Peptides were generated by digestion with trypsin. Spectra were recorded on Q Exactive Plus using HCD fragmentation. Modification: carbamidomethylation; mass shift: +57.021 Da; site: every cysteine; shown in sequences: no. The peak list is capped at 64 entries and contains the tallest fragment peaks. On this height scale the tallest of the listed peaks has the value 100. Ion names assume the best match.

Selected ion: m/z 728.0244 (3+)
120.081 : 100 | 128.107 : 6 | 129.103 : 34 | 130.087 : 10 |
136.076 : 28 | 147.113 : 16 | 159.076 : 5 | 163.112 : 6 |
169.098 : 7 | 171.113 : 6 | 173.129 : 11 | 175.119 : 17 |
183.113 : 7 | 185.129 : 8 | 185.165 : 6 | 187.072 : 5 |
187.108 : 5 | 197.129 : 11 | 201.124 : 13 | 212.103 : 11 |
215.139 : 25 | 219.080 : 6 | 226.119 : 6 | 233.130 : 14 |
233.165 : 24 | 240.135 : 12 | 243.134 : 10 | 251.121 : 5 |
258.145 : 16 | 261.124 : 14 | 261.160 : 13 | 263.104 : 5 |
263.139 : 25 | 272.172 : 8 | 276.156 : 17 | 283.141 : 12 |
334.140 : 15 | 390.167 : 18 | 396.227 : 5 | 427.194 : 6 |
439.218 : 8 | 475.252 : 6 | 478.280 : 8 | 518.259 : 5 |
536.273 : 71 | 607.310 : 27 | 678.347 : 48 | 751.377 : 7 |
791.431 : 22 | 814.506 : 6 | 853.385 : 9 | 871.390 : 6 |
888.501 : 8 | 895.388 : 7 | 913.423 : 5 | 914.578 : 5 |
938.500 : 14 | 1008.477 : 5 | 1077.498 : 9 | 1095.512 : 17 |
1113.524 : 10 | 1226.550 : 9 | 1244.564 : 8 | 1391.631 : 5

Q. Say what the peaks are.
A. y1 at 147.113 | y2 at 276.156 | y3 at 439.218 | y4 at 536.273 | y5 at 607.310 | y6 at 678.347 | y7 at 791.431 | y8 at 938.500 | b2 at 243.134 | b10 at 1113.524 | b11 at 1244.564 | b12 at 1391.631 | y1-H2O at 129.103 | y1-NH3 at 130.087 | y2-H2O at 258.145 | y4-H2O at 518.259 | b8-H2O at 895.388 | b9-H2O at 1008.477 | b10-H2O at 1095.512 | b11-H2O at 1226.550 | a2 at 215.139 | int. AP at 169.098 | int. LS-CO at 173.129 | int. LS-H2O at 183.113 | int. IA at 185.129 | int. LS at 201.124 | int. SM at 219.080 | int. PY-CO at 233.130 | int. FI-CO at 233.165 | int. AAP at 240.135 | int. PY at 261.124 | int. FI at 261.160 | int. PYE at 390.167 | Imm-F at 120.081 | Imm-Y at 136.076

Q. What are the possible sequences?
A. ELPYHGDTLSMFIAAPYEK (0.99)

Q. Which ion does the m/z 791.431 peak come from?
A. m/z 791.431 is y7: the last 7 residues (IAAPYEK), charge 1+.

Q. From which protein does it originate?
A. Plasminogen activator inhibitor 1 (SERPINE1, P05121), residues 248 to 266.

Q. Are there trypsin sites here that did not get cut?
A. It has none.